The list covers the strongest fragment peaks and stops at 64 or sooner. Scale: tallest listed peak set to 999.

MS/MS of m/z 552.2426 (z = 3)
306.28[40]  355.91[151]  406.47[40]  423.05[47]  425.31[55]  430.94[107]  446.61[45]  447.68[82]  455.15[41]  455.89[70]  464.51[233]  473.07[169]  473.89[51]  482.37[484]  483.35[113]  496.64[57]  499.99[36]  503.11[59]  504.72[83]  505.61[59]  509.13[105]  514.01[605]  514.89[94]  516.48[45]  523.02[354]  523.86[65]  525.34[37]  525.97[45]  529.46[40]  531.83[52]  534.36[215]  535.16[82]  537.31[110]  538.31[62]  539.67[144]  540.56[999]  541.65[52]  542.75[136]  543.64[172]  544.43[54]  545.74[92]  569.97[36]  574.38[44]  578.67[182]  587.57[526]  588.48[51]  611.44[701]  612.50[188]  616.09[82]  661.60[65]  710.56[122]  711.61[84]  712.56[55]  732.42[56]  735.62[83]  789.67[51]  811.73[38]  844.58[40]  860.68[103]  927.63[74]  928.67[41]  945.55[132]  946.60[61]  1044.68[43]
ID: NATHAM(ox)DSTVEGSYR 90%
Molecular formula: C66H103N21O27S | Monoisotopic mass: 1653.7053 Da | Error: +0.4 ppm | Intensity explained: 50% | Bonds covered: 6 of 14 | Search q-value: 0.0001 | From protein: Uncharacterized protein (SELMODRAFT_428388, D8T2M9) | Protein's organism: Selaginella moellendorffii | Measured neutral mass: 1653.706 Da
Explained peaks: y3 (425.31), y4 (482.37), y5 (611.44), y6 (710.56), y6²⁺ (355.91), y7 (811.73), y13²⁺ (735.62), b8 (844.58), b8²⁺ (423.05), b9 (945.55), b10 (1044.68), b10²⁺ (523.02), b11²⁺ (587.57), b12²⁺ (616.09), b10-H2O²⁺ (514.01), b11-H2O²⁺ (578.67), b9-H2O²⁺ or y4-H2O (464.51), y4 13C (483.35), y5 13C (612.50), b9 13C (946.60)

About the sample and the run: Sampled organism(s): Selaginella moellendorffii. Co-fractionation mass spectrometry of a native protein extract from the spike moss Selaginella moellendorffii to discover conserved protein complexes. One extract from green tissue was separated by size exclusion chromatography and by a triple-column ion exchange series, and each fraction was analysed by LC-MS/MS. Recorded for this sample: run type: fraction series; material: green tissue; extract: native protein extract, size exclusion chromatography; fraction: SEC fraction 20. Enzyme used for proteolysis: trypsin. Measured on Orbitrap Fusion Lumos. Expect fragment mass errors of up to 0.5 m/z.